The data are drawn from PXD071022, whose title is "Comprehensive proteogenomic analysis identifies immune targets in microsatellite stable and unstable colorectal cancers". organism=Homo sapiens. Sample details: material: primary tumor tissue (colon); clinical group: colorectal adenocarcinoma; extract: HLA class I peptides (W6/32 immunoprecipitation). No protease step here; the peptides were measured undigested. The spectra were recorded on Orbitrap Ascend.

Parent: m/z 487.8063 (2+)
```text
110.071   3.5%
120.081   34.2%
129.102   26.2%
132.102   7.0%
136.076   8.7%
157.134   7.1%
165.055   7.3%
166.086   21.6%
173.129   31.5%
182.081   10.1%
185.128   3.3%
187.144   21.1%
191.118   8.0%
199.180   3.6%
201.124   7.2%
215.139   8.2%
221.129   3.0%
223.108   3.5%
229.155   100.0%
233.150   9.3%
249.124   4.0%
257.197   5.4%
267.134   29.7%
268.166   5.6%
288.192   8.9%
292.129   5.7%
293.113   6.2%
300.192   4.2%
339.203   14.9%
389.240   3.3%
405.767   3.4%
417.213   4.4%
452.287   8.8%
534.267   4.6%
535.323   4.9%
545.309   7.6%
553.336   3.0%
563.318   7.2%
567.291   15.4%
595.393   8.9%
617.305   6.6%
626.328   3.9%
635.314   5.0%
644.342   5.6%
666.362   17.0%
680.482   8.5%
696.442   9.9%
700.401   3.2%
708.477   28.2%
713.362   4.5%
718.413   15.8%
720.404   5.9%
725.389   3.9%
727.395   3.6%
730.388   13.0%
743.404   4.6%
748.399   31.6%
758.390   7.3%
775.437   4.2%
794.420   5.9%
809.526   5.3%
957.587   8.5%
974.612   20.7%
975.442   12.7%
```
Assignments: 166.086 y1, 267.134 y2, 718.413 y7, 257.197 b2, 595.393 b6, 708.477 b7, 809.526 b8, 249.124 y2-H2O, 700.401 y7-H2O, 680.482 a7, 268.166 int(PGL), 339.203 int(PGLA), 452.287 int(PGLAI), 553.336 int(PGLAIT), 120.081 Imm-F
Peptide: KKPGLAITF - high
Matched intensity: 28% | Bonds covered: 4 of 8 | From protein: Tyrosine-protein phosphatase non-receptor type 3 (PTPN3, P26045) | Location: 656-664 | Order taken from the database: P3-A6